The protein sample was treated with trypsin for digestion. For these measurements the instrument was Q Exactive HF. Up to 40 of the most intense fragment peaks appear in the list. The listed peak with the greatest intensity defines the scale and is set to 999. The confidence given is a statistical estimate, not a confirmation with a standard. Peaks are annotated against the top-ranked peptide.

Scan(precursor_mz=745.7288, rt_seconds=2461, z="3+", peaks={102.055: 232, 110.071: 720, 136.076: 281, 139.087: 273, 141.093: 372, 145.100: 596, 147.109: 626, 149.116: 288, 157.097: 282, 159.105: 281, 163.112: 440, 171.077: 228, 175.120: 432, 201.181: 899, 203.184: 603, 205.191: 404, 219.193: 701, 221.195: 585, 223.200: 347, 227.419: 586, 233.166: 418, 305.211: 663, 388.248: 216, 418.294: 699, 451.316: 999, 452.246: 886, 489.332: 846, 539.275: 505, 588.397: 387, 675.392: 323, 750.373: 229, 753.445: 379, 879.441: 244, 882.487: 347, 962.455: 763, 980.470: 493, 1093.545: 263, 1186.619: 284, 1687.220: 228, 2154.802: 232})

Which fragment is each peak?
102.06,immonium E
305.21,intact tag
451.32,y1
452.25,b1
539.28,b2
750.37,b4
753.45,y4
882.49,y5
962.46,b6-H2O
980.47,b6
1093.55,b7

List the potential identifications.
[iTRAQ8plex]-M[Oxidation]SPNETLFLESTNK[iTRAQ8plex]
Conf.: 0.99

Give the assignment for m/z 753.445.
The identity of the m/z 753.445 peak is y4: the last 4 residues (STNK), charge 1+.

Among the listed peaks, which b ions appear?
b1, b2, b4, b6 and b7.

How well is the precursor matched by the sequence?
The theoretical value, m/z 745.7311, yields a relative error of -3.1 ppm.